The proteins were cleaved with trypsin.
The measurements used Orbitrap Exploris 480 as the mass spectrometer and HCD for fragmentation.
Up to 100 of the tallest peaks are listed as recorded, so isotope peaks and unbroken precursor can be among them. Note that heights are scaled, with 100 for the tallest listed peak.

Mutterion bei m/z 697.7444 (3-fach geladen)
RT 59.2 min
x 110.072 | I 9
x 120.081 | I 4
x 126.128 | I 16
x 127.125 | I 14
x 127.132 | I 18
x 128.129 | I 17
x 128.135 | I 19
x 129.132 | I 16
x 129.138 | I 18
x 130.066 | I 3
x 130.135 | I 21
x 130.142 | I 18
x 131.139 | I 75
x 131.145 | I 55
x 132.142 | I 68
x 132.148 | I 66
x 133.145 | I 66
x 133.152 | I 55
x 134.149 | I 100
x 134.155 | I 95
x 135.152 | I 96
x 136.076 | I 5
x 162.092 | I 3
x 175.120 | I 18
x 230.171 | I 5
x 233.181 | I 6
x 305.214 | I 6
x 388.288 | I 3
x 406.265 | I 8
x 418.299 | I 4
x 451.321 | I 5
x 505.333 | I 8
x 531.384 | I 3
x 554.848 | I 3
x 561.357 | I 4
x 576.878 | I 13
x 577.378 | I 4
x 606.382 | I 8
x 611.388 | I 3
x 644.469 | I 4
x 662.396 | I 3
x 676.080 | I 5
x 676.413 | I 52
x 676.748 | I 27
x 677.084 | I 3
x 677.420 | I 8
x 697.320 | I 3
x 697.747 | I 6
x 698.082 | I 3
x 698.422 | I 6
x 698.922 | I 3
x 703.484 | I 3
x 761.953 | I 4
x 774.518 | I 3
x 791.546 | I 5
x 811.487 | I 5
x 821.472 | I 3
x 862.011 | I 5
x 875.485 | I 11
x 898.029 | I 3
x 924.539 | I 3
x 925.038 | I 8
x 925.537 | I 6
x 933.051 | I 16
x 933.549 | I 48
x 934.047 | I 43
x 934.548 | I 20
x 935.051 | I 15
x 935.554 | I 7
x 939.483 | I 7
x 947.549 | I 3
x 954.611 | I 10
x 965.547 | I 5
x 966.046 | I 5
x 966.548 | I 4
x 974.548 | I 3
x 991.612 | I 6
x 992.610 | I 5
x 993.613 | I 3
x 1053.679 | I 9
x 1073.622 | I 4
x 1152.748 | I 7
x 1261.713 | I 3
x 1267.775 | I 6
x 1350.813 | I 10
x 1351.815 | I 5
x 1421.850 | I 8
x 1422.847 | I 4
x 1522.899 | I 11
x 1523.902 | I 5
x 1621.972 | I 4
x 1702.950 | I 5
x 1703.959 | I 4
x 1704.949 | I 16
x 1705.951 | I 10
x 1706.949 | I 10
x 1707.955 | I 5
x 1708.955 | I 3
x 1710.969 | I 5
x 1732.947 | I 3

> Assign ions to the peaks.
175.120 is y1 | 791.546 is y4 | 954.611 is y5 | 1053.679 is y6 | 1152.748 is y7 | 576.878 is y7²⁺ | 1267.775 is y8 | 406.265 is b1 | 505.333 is b2 | 606.382 is b3 | 939.483 is b6 | 703.484 is y3-NH3 | 774.518 is y4-NH3 | 1350.813 is y9-CH4SO | 1421.850 is y10-CH4SO | 1522.899 is y11-CH4SO | 1621.972 is y12-CH4SO | 875.485 is b6-CH4SO | 974.548 is b7-CH4SO | 1073.622 is b8-CH4SO | 676.413 is parent-CH4SO³⁺ | 697.747 is parent³⁺ | 136.076 is immonium Y | 305.214 is whole tag | 126.128 is tag reporter | 127.125 is tag reporter | 127.132 is tag reporter | 128.129 is tag reporter | 128.135 is tag reporter | 129.132 is tag reporter | 129.138 is tag reporter | 130.135 is tag reporter | 130.142 is tag reporter | 131.139 is tag reporter | 131.145 is tag reporter | 132.142 is tag reporter | 132.148 is tag reporter | 133.145 is tag reporter | 133.152 is tag reporter | 134.149 is tag reporter | 134.155 is tag reporter | 135.152 is tag reporter | 577.378 is y7²⁺ M+1 | 676.748 is parent-CH4SO³⁺ M+1 | 677.084 is parent-CH4SO³⁺ M+2 | 698.082 is parent³⁺ M+1 | 698.422 is parent³⁺ M+2 | 1351.815 is y9-CH4SO M+1 | 1422.847 is y10-CH4SO M+1 | 1523.902 is y11-CH4SO M+1

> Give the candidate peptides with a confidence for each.
1. [TMTpro]-TVTAM[Oxidation]DVVYALK[TMTpro]R, 99%